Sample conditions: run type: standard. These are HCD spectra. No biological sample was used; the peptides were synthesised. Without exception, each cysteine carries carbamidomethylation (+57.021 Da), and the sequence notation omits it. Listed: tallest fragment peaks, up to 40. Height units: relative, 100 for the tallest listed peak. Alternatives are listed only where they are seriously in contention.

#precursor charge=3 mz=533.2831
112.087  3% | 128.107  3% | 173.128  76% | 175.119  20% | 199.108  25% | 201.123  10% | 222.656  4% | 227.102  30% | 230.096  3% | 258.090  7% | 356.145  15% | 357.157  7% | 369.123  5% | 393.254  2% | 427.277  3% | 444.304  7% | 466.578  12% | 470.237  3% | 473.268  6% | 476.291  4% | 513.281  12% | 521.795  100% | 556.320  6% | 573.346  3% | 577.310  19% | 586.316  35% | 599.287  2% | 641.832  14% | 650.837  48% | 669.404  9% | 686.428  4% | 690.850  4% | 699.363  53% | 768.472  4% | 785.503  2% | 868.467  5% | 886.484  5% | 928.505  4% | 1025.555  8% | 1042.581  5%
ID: SLPEEPCVLEIRR, 0.99
Molecular formula: C68H116N20O22S | Theoretical neutral mass: 1596.8294 Da | Precursor mass error: -1.2 ppm | Measured neutral mass: 1596.827 Da | Residues whose order the peaks leave open: S1-L2, I11-R12
Fragment annotation: [(175.119, "y1+"), (444.304, "y3+"), (222.656, "y3++"), (573.346, "y4+"), (686.428, "y5+"), (785.503, "y6+"), (393.254, "y6++"), (473.268, "y7++"), (1042.581, "y8+"), (521.795, "y8++"), (586.316, "y9++"), (650.837, "y10++"), (699.363, "y11++"), (466.578, "y11+++"), (201.123, "b2+"), (427.277, "y3-NH3+"), (556.320, "y4-NH3+"), (669.404, "y5-NH3+"), (768.472, "y6-NH3+"), (928.505, "y7-NH3+"), (1025.555, "y8-NH3+"), (513.281, "y8-NH3++"), (577.310, "y9-H2O++"), (641.832, "y10-H2O++"), (690.850, "y11-NH3++"), (173.128, "a2+"), (199.108, "int. PE-CO"), (227.102, "int. PE"), (230.096, "int. PC-CO"), (258.090, "int. PC"), (356.145, "int. PEE"), (357.157, "int. PCV"), (599.287, "int. PCVLE"), (112.087, "imm(R-NH3)")]